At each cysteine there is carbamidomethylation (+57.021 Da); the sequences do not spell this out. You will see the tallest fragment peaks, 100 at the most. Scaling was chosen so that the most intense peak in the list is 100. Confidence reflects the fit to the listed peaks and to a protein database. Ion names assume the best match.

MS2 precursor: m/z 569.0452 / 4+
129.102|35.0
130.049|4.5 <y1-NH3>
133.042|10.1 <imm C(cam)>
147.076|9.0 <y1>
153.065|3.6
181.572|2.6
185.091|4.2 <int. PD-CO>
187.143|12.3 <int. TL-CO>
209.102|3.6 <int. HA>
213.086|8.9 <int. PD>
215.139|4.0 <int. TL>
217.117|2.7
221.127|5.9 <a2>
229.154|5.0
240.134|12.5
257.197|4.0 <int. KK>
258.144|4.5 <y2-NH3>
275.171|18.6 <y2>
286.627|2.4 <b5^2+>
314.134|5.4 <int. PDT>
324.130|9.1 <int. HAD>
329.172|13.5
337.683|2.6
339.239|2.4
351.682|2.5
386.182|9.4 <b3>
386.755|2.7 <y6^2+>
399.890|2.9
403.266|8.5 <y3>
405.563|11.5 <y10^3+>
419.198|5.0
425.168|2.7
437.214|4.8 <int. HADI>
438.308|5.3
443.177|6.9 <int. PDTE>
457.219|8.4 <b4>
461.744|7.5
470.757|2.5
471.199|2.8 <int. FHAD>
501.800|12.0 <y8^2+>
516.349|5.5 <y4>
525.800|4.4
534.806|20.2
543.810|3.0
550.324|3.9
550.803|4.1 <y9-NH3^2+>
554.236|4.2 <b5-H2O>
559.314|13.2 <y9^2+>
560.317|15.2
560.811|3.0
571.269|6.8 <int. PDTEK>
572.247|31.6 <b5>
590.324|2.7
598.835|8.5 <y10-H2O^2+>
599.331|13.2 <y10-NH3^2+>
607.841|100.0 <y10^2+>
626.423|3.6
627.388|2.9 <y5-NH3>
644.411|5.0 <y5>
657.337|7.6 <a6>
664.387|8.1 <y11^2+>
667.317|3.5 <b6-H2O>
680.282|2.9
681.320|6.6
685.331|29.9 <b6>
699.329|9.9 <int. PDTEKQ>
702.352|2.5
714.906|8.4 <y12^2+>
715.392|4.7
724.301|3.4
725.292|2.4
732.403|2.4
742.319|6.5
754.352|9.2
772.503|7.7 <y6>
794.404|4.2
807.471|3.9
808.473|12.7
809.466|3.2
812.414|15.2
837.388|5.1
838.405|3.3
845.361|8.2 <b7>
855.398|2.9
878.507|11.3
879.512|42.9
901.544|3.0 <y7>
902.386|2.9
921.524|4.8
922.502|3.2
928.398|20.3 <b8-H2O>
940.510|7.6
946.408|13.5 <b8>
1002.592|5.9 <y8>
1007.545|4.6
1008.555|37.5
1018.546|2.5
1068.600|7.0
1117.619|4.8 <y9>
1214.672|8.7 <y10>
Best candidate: TFHADICTLPDTEKQIKKQ 99%
Mods: only the fixed ones | Formula: C99H161N27O32S | Intensity explained: 57% | Backbone bonds with an ion: 16 of 18 | Source protein: Albumin (ALB, P02769) | Protein positions: 531-549 | Organism: Bos taurus | Measured neutral mass: 2272.152 Da | Specificity: one end was not made by the enzyme

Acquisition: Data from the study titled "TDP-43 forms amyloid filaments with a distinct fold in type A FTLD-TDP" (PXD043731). Material from Homo sapiens was analysed. Digestion protease: chymotrypsin. Instrument: Orbitrap Eclipse, HCD.